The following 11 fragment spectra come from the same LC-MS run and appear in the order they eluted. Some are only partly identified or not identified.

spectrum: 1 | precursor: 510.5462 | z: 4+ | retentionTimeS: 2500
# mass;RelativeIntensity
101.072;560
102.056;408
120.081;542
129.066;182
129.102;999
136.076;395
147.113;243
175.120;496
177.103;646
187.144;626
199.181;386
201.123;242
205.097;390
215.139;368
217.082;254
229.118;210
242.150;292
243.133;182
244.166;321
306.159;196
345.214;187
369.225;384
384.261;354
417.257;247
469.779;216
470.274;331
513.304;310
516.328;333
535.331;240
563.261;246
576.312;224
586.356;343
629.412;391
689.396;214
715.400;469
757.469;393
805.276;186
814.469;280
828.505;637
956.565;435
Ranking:
1. KALAEQSEIIQAQLVNRK, probability 99%
From protein: Centrosomal protein of 63 kDa (CEP63, Q96MT8); Observed mass: 2038.156 Da
Ions assigned:
ion	m/z
Q immonium	101.07
E immonium	102.06
y1-H2O+	129.10
y1+	147.11
b4+	384.26
y3+	417.26
y8-NH3++	470.27
b5+	513.30
y4+	516.33
y9++	535.33
y5+	629.41
y6+	757.47
y7+	828.51
y8+	956.57

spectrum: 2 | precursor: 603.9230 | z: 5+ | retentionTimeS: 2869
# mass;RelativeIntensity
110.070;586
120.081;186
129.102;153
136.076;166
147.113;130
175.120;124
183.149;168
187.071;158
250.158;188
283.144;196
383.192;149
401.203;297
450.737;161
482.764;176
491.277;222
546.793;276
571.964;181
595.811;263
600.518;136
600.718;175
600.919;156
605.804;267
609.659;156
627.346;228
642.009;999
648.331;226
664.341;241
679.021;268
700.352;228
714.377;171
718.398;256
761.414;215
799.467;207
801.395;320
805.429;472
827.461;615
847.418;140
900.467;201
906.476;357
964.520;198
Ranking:
1. LRLEDSLHQPLQGSPTRPASAFDRPAR, probability 90%
From protein: Microtubule organization protein AKNA (AKNA, Q7Z591); Observed mass: 3014.579 Da
Ions assigned:
ion	m/z
H immonium	110.07
F immonium	120.08
y1+	175.12
y4++	250.16
b8++	482.76
b9++	546.79
y16+++	571.96
precursor-NH3^5	600.52
precursor-NH3^5 isotope	600.72
precursor-NH3^5 2nd isotope	600.92
y17+++	609.66
b5+	627.35
y18+++	642.01
y12-NH3++	664.34
b6+	714.38
a7+	799.47
b7+	827.46
b8+	964.52

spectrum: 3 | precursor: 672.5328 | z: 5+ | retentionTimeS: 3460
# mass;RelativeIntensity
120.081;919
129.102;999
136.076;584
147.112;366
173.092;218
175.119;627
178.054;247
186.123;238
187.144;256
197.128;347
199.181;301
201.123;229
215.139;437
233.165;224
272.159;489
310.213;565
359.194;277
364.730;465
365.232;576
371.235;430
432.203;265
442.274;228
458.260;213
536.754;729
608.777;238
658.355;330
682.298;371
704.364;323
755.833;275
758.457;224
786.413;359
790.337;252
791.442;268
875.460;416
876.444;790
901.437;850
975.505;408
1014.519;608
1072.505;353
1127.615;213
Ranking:
1. KNPVTSSTSVLHSSPLNVFM[Oxidation]GSPGKEENENR, probability 60%
2. anything else, probability 40%
Observed mass: 3357.628 Da
Ions assigned:
ion	m/z
F immonium	120.08
y1+	175.12
y9++	536.75
y11++	608.78
y12++	682.30
b14-H2O++	704.36
y13++	755.83
y6+	790.34
b17++	875.46
y9+	1072.51

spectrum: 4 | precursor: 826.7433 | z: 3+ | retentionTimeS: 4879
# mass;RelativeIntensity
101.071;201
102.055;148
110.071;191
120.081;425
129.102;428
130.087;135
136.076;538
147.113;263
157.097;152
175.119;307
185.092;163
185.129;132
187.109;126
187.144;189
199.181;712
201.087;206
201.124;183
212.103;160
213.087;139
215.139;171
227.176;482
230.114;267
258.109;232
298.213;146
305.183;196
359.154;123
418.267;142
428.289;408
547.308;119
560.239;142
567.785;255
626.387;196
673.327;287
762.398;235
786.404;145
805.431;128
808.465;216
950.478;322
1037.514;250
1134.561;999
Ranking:
1. LLAEMDIQTQEAPSSTSQELGTK picked at isotope +1, probability 90%
From protein: CDK5 regulatory subunit-associated protein 2 (CDK5RAP2, Q96SN8); Observed mass: 2477.208 Da (M+1 peak)
Ions assigned:
ion	m/z
Q immonium	101.07
E immonium	102.06
y1-H2O+	129.10
y1-NH3+	130.09
y1+	147.11
int. PS-CO	157.10
int. PS	185.09
int. LA	185.13
a2+	199.18
int. AE	201.09
y4-NH3++	201.12
int. QT-H2O	212.10
b2+	227.18
int. QT	230.11
int. QE	258.11
b3+	298.21
y3+	305.18
int. TQE	359.15
y4+	418.27
y5+	547.31
y11++	567.79
b6+	673.33
y7+	762.40
b7+	786.40
y9+	950.48
y10+	1037.51
y11+	1134.56

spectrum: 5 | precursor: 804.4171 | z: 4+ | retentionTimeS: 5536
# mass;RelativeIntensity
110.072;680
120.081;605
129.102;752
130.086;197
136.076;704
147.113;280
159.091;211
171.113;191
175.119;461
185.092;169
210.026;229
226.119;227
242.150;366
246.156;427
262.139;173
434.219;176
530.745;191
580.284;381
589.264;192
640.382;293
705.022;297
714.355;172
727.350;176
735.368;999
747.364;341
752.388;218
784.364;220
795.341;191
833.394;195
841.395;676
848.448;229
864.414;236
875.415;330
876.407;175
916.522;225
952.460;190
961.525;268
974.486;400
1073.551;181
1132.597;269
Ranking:
1. RIQELYLSEKENVGPSC[Carbamidomethyl]HLIIPTFQDK, probability 90%
From protein: Centrosomal protein of 295 kDa (CEP295, Q9C0D2); Observed mass: 3213.639 Da
Ions assigned:
ion	m/z
H immonium	110.07
F immonium	120.08
y1-H2O+	129.10
y1-NH3+	130.09
Y immonium	136.08
y1+	147.11
int. PS	185.09
int. IQ	242.15
y2+	262.14
int. PTFQD	589.26
b5+	640.38
b18+++	714.36
y6+	735.37
b12++	752.39
y7+	848.45
b7+	916.52
y8+	961.53
b9+	1132.60

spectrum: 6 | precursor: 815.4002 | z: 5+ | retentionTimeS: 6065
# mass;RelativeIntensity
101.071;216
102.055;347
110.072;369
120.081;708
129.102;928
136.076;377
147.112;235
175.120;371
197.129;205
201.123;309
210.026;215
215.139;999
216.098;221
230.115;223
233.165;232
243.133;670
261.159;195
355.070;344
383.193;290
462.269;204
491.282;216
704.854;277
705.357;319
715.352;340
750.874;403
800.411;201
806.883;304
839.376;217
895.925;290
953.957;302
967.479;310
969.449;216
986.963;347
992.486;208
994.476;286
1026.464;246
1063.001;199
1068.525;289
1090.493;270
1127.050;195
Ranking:
1. LETNYSFTHSEPLSTIKNEETIEPDKTYENVLSSR picked at isotope +1, probability 45%
2. LETNYSFTHSEPLSTIKN[Deamidated]EETIEPDKTYENVLSSR, probability 15%
3. anything else, probability 40%
Observed mass: 4071.965 Da (M+1 peak)
Ions assigned (first sequence):
ion	m/z
E immonium	102.06
H immonium	110.07
F immonium	120.08
Y immonium	136.08
y1+	175.12
a2+	215.14
b2+	243.13
y4+	462.27
y12++	704.85
y12++ isotope	705.36
y8+	967.48
y9+	1068.53

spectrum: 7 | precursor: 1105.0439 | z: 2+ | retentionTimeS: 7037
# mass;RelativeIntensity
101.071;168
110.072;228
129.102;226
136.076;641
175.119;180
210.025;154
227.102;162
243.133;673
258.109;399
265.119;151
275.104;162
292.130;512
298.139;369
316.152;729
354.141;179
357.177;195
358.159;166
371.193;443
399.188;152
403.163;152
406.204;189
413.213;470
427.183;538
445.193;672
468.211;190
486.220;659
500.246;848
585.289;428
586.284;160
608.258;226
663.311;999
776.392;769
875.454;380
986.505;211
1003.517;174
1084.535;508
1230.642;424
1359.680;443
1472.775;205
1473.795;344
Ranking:
1. SDLEYQLENIQVLYSHEK picked at isotope +1, probability 90%
From protein: Citron Rho-interacting kinase (CIT, O14578); Observed mass: 2208.073 Da (M+1 peak)
Ions assigned:
ion	m/z
Q immonium	101.07
H immonium	110.07
y1-H2O+	129.10
Y immonium	136.08
int. LE	243.13
int. YQ	292.13
b3-H2O+	298.14
b3+	316.15
int. SHE	354.14
int. LEN	357.18
int. DLE	358.16
int. QLE	371.19
y3+	413.21
b4-H2O+	427.18
b4+	445.19
y4+	500.25
b5+	608.26
y5+	663.31
y6+	776.39
y7+	875.45
y8-NH3+	986.51
y8+	1003.52
y10+	1230.64
y11+	1359.68
y12+	1472.78

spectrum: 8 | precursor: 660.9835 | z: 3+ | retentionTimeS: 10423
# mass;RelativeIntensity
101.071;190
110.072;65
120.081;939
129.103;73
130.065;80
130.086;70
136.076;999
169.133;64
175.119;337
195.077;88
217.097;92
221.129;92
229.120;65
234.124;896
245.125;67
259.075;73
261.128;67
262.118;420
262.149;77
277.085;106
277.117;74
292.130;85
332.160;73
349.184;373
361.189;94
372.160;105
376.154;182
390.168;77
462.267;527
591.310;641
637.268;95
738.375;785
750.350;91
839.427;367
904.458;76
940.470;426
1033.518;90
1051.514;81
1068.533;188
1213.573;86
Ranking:
1. NFVEM[Oxidation]LYQTTFELSSR, probability 99%
From protein: Protein furry homolog-like (FRYL, O94915); Observed mass: 1979.929 Da
Ions assigned:
ion	m/z
Q immonium	101.07
F immonium	120.08
Y immonium	136.08
y1+	175.12
int. VE	229.12
a2+	234.12
y2-NH3+	245.13
int. EM[Oxidation]-H2O	259.08
int. M[Oxidation]L	261.13
b2+	262.12
y2+	262.15
int. EM[Oxidation]	277.09
int. FE	277.12
int. YQ	292.13
y3-NH3+	332.16
y3+	349.18
b3+	361.19
int. EM[Oxidation]L-H2O	372.16
int. VEM[Oxidation]	376.15
int. EM[Oxidation]L	390.17
y4+	462.27
y5+	591.31
b5+	637.27
y6+	738.38
b6+	750.35
y7+	839.43
y8+	940.47
y9-NH3+	1051.51
y9+	1068.53

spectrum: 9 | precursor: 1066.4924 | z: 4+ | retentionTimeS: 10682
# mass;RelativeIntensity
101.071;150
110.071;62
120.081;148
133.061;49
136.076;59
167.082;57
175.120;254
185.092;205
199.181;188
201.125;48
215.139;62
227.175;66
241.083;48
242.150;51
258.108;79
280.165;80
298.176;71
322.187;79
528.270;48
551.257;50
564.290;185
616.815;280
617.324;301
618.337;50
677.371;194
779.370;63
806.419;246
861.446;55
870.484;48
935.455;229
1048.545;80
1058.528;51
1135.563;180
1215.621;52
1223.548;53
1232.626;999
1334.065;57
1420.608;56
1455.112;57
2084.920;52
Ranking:
1. [Carbamyl]-LLQEQDQELC[Carbamidomethyl]EILC[Carbamidomethyl]MPHYDIDSASVPSLEELNQFR, probability 90%
From protein: Protein regulator of cytokinesis 1 (PRC1, O43663); Observed mass: 4261.940 Da
Ions assigned:
ion	m/z
Q immonium	101.07
H immonium	110.07
F immonium	120.08
Y immonium	136.08
int. PS-H2O	167.08
y1+	175.12
int. PS	185.09
int. IL-CO	199.18
int. SL	201.13
int. IL	227.18
int. LQ	242.15
int. QE	258.11
int. PSL-H2O	280.17
int. PSL	298.18
y2+	322.19
y4+	564.29
y10++	616.82
y5+	677.37
y6+	806.42
y7+	935.46
y8+	1048.55
y9+	1135.56
y10-NH3+	1215.62
y10+	1232.63

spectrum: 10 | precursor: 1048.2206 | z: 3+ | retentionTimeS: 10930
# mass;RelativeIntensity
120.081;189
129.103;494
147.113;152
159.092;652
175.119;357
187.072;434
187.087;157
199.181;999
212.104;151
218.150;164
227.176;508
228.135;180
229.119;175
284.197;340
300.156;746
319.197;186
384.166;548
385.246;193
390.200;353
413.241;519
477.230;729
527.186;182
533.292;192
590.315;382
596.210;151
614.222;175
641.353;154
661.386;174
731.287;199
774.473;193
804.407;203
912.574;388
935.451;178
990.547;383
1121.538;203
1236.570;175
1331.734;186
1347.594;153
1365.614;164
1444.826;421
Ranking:
1. LLGELDVGDSEENVQVLDLLSELKDVTAK picked at isotope +1, probability 90%
From protein: HAUS augmin-like complex subunit 8 (HAUS8, Q9BT25); Observed mass: 3141.640 Da (M+1 peak)
Ions assigned:
ion	m/z
y1-H2O+	129.10
y1+	147.11
a2+	199.18
y2+	218.15
b2+	227.18
b3+	284.20
int. LGE	300.16
y3+	319.20
a4+	385.25
b4+	413.24
y5+	533.29
b6+	641.35
y6+	661.39
y7+	774.47
y9+	990.55
y12+	1331.73
y13+	1444.83

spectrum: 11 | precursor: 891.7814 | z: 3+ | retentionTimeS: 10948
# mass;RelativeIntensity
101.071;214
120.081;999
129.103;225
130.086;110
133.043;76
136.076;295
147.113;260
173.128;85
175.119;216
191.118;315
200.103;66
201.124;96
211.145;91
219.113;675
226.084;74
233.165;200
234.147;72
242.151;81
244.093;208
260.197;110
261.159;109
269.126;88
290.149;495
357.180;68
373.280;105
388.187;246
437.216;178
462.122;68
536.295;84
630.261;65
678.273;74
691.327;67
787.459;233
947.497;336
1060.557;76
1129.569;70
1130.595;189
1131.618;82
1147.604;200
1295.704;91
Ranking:
1. AFAFVTFADDQIAQSLC[Carbamidomethyl]GEDLIIK picked at isotope +1, probability 90%
From protein: TAR DNA-binding protein 43 (TARDBP, Q13148); Observed mass: 2672.322 Da (M+1 peak)
Ions assigned:
ion	m/z
Q immonium	101.07
F immonium	120.08
y1-H2O+	129.10
y1-NH3+	130.09
C(cam) immonium	133.04
y1+	147.11
int. VT-CO	173.13
a2+	191.12
int. AQ	200.10
int. VT	201.12
b2+	219.11
int. QI	242.15
int. DQ	244.09
y2+	260.20
b3+	290.15
int. DQI	357.18
y3+	373.28
b4+	437.22
b5+	536.30
y7+	787.46
y8+	947.50
y9+	1060.56
y10-NH3+	1130.60
y10+	1147.60

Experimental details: Derived from Homo sapiens. The sample: material: purified centrosomes; extract: centrosome fraction; method: nanoLC-MS/MS, Q Exactive. Protein cleavage by trypsin. For these spectra the fragmentation method was HCD.